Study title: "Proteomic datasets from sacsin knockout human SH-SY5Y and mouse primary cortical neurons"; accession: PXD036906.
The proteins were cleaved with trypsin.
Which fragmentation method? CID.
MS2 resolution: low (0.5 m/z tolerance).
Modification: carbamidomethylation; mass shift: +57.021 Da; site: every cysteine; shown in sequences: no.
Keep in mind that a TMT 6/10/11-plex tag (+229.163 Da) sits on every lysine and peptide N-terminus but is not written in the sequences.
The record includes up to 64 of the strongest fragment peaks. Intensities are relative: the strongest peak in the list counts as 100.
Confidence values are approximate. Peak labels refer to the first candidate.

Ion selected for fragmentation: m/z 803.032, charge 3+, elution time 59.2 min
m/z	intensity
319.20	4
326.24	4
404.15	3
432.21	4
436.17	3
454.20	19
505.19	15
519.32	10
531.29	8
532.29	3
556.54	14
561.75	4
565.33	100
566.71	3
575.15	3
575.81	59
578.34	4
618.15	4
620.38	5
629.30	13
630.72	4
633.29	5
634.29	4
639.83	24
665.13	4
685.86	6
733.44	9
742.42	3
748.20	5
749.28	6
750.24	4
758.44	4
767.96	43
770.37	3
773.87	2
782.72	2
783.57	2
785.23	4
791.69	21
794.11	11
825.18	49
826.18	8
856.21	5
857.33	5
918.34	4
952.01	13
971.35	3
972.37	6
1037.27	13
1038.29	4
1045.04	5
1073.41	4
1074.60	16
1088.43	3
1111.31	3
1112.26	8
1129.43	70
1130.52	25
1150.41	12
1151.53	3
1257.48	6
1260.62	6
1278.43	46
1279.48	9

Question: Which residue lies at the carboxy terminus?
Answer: R, that is, arginine.

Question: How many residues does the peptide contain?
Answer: It contains 20 residues.

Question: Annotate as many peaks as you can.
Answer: y3 +SGR = 319.20; y5 +GE = 505.19; y6 +L = 618.15; y7 +D = 733.44; y9 +GQ = 918.34; y11 +PN = 1129.43; y11 2+ = 565.33; y12 +Q = 1257.48; y12 2+ = 629.30; y13 2+ +L = 685.86; y15 2+ +PD = 791.69; b3 +STC = 578.34; b4 +S = 665.13; b5 +C = 825.18; b7 +PD = 1037.27; b7 2+ = 519.32; b8 +L = 1150.41; b8 2+ = 575.81; b9 +Q = 1278.43; b9 2+ = 639.83; b12 2+ +PNG = 773.87; b15 2+ +QDL = 952.01; b17 2+ +GE = 1045.04; b18 2+ +S = 1088.43; b16-H2O 2+ = 971.35; b5 M+1 = 826.18; b7 M+1 = 1038.29; y11 M+1 = 1130.52; b8 M+1 = 1151.53; b9 M+1 = 1279.48

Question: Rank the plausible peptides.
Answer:
1. STCSCPDLQPNGQDLGESGR 99%

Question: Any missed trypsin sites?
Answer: Zero.

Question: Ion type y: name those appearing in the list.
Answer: y3, y5, y6, y7, y9, y11, y12, y13 and y15.